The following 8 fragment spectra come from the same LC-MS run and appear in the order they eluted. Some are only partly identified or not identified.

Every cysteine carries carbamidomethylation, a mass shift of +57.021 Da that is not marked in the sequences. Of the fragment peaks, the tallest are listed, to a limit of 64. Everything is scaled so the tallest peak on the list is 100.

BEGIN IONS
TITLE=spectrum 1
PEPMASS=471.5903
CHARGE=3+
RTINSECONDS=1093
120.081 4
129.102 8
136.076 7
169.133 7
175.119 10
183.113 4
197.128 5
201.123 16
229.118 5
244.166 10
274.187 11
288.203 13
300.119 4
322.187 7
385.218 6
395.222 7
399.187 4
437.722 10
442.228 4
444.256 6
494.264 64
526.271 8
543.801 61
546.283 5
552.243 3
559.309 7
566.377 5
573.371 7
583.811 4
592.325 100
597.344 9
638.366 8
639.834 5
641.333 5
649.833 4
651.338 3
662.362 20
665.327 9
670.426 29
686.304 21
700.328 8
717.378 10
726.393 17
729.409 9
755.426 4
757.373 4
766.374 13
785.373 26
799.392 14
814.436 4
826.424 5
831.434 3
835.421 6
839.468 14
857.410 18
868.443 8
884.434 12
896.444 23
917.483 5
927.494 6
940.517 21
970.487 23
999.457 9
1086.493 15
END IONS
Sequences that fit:
1. LDPVIGRDEELR isolated at M+1, very strong, 99%
Theoretical neutral mass: 1410.7467 Da | Cleavages seen: 8 of 11 | Source protein: AAA+ ATPase domain-containing protein (PPAR00522_LOCUS14052, A0A7S0V7E5) | Stretches of unproven order: G6-D8
Annotated peaks: internal PV-CO 169.133; y1+ 175.119; internal PV 197.128; a2+ 201.123; b2+ 229.118; y2+ 288.203; y10+++ 395.222; y7++ 437.722; y8++ 494.264; y9++ 543.801; y4+ 546.283; y10-NH3++ 583.811; y10++ 592.325; internal PVIGRD 638.366; y11++ 649.833; y7-NH3+ 857.410; y8-NH3+ 970.487

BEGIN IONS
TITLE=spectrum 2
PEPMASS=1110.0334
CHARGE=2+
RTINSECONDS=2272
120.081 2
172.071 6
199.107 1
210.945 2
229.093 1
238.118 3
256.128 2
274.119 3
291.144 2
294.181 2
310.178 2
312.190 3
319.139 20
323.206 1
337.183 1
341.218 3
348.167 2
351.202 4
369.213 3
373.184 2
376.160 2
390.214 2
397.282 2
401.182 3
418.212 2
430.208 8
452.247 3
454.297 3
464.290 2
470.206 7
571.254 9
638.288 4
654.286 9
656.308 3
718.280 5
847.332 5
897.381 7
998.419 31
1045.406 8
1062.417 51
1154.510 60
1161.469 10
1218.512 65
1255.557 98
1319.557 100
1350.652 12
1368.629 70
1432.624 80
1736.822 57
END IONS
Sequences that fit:
1. GNFVGPTIITGVTNEM[Oxidation]TCYK isolated at M+1, very strong, 99%
Theoretical neutral mass: 2217.0446 Da | Cleavages seen: 10 of 19 | Source protein: methylmalonate-semialdehyde dehydrogenase (CoA acylating) (PPAR00522_LOCUS416, A0A7S0UIT6) | Stretches of unproven order: G1-N2, G5-I9, G11-V12, T13-N14, E15-M16, Y19-K20
Annotated peaks: Imm-F 120.081; b2+ 172.071; internal PT 199.107; internal GPT-H2O 238.118; internal GPT 256.128; a3+ 291.144; internal PTI-H2O 294.181; y2+ 310.178; internal PTI 312.190; b3+ 319.139; internal GPTI 369.213; a4+ 390.214; b4-NH3+ 401.182; b4+ 418.212; y3+ 470.206; y4+ 571.254; y5-CH4SO+ 654.286; b7-NH3+ 656.308; y6+ 847.332; y7-CH4SO+ 897.381; y8-CH4SO+ 998.419; y8+ 1062.417; y10-CH4SO+ 1154.510; y10+ 1218.512; y11-CH4SO+ 1255.557; y11+ 1319.557

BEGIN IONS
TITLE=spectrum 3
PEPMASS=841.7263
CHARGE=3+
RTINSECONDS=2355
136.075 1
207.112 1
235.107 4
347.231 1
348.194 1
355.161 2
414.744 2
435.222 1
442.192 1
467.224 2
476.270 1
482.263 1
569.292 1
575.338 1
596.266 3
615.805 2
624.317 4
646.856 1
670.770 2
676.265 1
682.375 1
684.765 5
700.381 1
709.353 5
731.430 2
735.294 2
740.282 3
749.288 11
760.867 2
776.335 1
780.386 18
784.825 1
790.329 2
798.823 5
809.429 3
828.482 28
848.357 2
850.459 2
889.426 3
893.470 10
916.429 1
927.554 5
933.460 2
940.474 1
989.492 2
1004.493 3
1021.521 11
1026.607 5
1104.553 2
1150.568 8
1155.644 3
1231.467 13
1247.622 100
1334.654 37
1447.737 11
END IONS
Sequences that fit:
1. ENTEGEYSGLEHEVVPGVVESLK with a sodium ion in place of a proton (+21.982 Da); the site is not settled, weak, 40%
Annotated peaks: Imm-Y 136.075; y3+ 347.231; y8++ 414.744; y4+ 476.270; internal PGVVE 482.263; internal PGVVES 569.292; y5+ 575.338; y12++ 646.856; b12-NH3++ 676.265; b12++ 684.765; y7+ 731.430; b13-H2O++ 740.282; b13++ 749.288; b14++ 798.823; y8+ 828.482; b15++ 848.357; y9+ 927.554; y10+ 1026.607; y11+ 1155.644; b11+ 1231.467

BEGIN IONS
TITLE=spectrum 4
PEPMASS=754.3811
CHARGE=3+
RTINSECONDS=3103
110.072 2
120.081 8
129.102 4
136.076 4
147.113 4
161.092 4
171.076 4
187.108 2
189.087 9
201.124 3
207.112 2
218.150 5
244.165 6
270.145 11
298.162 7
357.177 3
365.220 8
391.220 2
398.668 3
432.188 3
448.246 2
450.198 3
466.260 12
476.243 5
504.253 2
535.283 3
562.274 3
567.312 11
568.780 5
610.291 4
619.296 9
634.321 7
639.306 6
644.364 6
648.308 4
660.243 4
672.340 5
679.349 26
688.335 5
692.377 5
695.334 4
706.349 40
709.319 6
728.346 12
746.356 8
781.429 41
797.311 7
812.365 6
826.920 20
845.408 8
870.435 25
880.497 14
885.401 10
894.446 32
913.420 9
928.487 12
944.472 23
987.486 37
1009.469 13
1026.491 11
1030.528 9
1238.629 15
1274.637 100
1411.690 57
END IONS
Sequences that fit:
1. STVSFSAGLHGW[Dioxidation]AFTLTTFAK, moderate, 80%
Annotated peaks: Imm-H 110.072; Imm-F 120.081; y1-H2O+ 129.102; y1+ 147.113; a2+ 161.092; b2-H2O+ 171.076; internal VS 187.108; b2+ 189.087; y2-NH3+ 201.124; y2+ 218.150; b3-H2O+ 270.145; b4-H2O+ 357.177; y3+ 365.220; y7++ 391.220; y4+ 466.260; b5-H2O+ 504.253; y5+ 567.312; y12++ 706.349; y15++ 826.920; y16++ 870.435; b10+ 987.486; b11-H2O+ 1026.491; y11+ 1274.637; y12+ 1411.690

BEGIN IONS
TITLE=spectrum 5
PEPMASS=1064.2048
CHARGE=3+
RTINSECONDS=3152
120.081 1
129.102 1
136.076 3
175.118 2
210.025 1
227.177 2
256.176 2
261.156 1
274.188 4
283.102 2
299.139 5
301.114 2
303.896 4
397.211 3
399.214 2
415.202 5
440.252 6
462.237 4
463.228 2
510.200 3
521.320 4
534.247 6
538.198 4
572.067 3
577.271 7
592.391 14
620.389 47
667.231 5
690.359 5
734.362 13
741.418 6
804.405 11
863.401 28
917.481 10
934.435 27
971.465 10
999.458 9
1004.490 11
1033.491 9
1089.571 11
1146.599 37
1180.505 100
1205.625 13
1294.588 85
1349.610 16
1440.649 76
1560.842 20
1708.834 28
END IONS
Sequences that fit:
1. RVPPAVPGIM[Oxidation]FLSGGQSEMEATLNLNAMNK isolated at M+2, moderate, 65%
2. RVPPAVPGIMFLSGGQSEM[Oxidation]EATLNLNAMNK isolated at M+2, very weak, 20%
The peaks do not settle the modification site.
Source protein: Fructose-bisphosphate aldolase (A6XGS0)
Annotated peaks (first sequence): Imm-F 120.081; y1-H2O+ 129.102; b2+ 256.176; y2+ 261.156; y4+ 463.228; b5+ 521.320; y5+ 577.271; a6+ 592.391; b6+ 620.389; y6+ 690.359; y7+ 804.405; y8+ 917.481; y19++ 1004.490; y10+ 1089.571

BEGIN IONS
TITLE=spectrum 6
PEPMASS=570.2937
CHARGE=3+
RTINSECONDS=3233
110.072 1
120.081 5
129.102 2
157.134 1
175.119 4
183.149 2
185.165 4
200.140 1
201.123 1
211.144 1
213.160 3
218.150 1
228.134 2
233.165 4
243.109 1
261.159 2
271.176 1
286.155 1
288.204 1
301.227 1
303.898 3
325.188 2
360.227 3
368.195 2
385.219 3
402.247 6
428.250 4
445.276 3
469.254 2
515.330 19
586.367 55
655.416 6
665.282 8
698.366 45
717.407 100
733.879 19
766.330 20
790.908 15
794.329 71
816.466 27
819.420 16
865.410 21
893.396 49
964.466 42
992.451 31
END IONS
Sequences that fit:
1. AGNASLEEVVMAINLR with a sodium ion in place of a proton (+21.982 Da) (unlocalised), strong, 90%
Source protein: 2-isopropylmalate synthase (PPAR00522_LOCUS18002, A0A7S0VD69)
Annotated peaks: y1+ 175.119; internal IN-CO 200.140; internal SL 201.123; internal IN 228.134; b3+ 243.109; y2-NH3+ 271.176; y2+ 288.204; y3-NH3+ 385.219; y3+ 402.247; y4+ 515.330; y5+ 586.367; b7+ 665.282; y12++ 698.366; y6+ 717.407; y13++ 733.879; a8+ 766.330; y14++ 790.908; b8+ 794.329; y7+ 816.466; y15++ 819.420; b9+ 893.396

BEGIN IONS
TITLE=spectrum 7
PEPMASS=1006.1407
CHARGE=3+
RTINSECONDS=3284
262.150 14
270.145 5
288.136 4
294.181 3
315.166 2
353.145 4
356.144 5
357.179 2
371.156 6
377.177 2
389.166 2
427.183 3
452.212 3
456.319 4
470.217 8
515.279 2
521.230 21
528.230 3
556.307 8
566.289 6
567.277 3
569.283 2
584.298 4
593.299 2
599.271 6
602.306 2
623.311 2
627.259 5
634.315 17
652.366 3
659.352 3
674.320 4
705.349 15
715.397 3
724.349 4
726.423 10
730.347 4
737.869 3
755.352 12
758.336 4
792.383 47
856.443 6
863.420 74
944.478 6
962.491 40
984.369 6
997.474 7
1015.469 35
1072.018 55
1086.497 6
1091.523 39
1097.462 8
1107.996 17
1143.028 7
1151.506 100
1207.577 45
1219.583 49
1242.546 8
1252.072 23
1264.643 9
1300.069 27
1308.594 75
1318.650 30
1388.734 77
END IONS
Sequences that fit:
1. ISSINSISALCEASGADVQEVASAIGSDSR with a sodium ion in place of a proton (+21.982 Da); the site is not settled, strong, 90%
Source protein: UDP-glucose 6-dehydrogenase (PPAR00522_LOCUS13861, A0A7S0YIZ8)
Annotated peaks: y2+ 262.150; b3-H2O+ 270.145; internal SIN 315.166; internal VQE 357.179; y3+ 377.177; b5+ 515.279; y5+ 521.230; b6-H2O+ 584.298; b6+ 602.306; y6+ 634.315; y7+ 705.349; b7+ 715.397; y8+ 792.383; b9-NH3+ 856.443; y9+ 863.420; y10-H2O+ 944.478; y10+ 962.491; y11+ 1091.523; y22++ 1107.996; y23++ 1151.506; y12+ 1219.583; y25-H2O++ 1242.546; y26-NH3++ 1300.069; y26++ 1308.594; y13+ 1318.650

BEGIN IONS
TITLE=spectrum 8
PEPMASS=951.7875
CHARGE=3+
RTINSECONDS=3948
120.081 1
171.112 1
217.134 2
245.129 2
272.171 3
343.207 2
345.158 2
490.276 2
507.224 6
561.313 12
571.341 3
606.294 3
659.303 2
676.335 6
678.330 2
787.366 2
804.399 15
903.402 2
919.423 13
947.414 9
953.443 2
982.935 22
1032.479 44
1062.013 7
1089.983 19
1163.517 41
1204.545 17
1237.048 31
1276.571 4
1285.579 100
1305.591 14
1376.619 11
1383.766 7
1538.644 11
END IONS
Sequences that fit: unknown

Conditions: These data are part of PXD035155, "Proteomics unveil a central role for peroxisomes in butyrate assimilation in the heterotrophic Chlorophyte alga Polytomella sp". This one is from Polytomella sp. SAG 198.80. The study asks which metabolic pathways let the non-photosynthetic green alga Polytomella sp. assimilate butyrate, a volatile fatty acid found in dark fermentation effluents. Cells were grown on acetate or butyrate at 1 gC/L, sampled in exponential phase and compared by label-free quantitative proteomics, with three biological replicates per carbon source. The digestion used trypsin. Instrument for these spectra: Q Exactive HF.